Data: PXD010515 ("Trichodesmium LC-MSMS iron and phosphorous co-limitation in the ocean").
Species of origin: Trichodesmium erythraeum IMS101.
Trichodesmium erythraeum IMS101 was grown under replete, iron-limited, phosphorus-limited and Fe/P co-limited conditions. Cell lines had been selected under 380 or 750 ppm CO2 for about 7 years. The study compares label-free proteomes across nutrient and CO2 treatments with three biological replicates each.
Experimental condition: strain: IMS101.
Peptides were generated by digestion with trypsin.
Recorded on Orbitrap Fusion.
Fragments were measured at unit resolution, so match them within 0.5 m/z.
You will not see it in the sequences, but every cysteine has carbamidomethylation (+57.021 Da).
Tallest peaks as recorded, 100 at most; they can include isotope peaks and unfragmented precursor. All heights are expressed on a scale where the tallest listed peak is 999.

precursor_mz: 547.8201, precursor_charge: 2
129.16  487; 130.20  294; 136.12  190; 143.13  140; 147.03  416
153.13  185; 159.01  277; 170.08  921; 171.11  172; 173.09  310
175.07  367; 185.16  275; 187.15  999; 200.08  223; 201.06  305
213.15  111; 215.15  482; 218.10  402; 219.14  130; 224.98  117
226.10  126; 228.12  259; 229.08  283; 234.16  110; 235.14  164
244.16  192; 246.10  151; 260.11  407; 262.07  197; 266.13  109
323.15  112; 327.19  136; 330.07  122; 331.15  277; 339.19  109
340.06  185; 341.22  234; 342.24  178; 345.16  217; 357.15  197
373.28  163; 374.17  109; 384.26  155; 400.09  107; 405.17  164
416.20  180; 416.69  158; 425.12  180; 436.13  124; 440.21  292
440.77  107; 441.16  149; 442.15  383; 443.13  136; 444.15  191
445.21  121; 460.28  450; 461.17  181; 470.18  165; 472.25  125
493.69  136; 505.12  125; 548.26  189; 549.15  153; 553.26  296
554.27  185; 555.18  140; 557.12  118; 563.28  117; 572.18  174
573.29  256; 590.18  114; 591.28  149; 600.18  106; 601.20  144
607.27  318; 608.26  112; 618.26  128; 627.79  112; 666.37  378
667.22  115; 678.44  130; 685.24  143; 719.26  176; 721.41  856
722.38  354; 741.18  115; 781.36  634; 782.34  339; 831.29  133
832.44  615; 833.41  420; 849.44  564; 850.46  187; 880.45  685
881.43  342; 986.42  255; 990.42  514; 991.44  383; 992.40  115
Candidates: {"TLVDLLQHR": "highly likely"}
PTMs: none | Elemental formula: C48H83N15O14 | Error: +1.1 ppm | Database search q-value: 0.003 | Source protein: AMP-dependent synthetase and ligase (Tery_1972, Q113V1) | Protein positions: 10-18 | Measured neutral mass: 1093.626 Da | Residues whose order the peaks leave open: T1-L2, Q7-H8
Marked peaks:
175.07 y1
187.15 a2
215.15 b2
440.21 y3
553.26 y4
666.37 y5
667.22 y5 isotope
781.36 y6
782.34 y6 isotope
880.45 y7
881.43 y7 isotope